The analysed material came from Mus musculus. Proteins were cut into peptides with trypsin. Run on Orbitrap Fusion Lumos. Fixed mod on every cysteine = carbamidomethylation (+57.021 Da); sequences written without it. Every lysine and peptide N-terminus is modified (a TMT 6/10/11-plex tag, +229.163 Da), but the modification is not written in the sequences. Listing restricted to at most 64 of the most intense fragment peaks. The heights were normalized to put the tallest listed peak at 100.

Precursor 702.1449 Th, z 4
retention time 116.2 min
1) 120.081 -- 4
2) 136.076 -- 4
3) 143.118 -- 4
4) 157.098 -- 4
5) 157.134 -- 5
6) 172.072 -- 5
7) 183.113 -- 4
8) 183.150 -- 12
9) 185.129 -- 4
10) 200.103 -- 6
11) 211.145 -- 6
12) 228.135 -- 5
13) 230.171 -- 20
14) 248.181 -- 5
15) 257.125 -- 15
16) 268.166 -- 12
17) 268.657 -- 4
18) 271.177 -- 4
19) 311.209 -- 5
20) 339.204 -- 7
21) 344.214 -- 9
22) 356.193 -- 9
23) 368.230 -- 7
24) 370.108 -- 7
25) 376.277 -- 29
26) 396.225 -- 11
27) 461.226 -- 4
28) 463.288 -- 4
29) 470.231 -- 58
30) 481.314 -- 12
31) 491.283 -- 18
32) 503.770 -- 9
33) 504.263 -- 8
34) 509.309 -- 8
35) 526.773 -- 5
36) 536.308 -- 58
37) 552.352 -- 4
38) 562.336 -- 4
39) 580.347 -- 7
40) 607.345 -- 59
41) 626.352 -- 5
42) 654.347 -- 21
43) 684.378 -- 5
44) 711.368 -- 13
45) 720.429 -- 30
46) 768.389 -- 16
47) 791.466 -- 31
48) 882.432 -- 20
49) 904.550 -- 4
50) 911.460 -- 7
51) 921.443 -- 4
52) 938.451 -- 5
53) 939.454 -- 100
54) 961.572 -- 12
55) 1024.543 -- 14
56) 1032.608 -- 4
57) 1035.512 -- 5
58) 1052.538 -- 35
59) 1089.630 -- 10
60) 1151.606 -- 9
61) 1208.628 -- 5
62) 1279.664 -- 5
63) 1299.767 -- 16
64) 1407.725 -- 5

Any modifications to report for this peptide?
No modifications to list.

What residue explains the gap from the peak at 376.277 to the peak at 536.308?
The match is cysteine (C) with carbamidomethylation: gap 160.031, residue mass 160.031.

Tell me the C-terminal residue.
The residue is lysine (K).

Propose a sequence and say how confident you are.
1. NFYGGNGIVGAQVPLGAGIALACK - 0.99

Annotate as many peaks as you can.
y1: 376.277
y2: 536.308
y2 2+: 268.657
y3: 607.345
y4: 720.429
y5: 791.466
y6: 904.550
y7: 961.572
y8: 1032.608
y9: 1089.630
y11: 1299.767
b1: 344.214
b2: 491.283
b3: 654.347
b4: 711.368
b5: 768.389
b6: 882.432
b7: 939.454
b8: 1052.538
b9: 1151.606
b10: 1208.628
b11: 1279.664
b12: 1407.725
b7-H2O: 921.443
b8-NH3: 1035.512
a2: 463.288
a3: 626.352
a7: 911.460
a8: 1024.543
int VG: 157.098
int IA-CO: 157.134
int GN: 172.072
int PL-CO: 183.150
int IA: 185.129
int AQ: 200.103
int PL: 211.145
int QV: 228.135
int GAQ: 257.125
int PLG: 268.166
int PLGA: 339.204
int VGAQ: 356.193
int AQVP: 396.225
int PLGAGI: 509.309
imm. F: 120.081
imm. Y: 136.076
tag ion: 230.171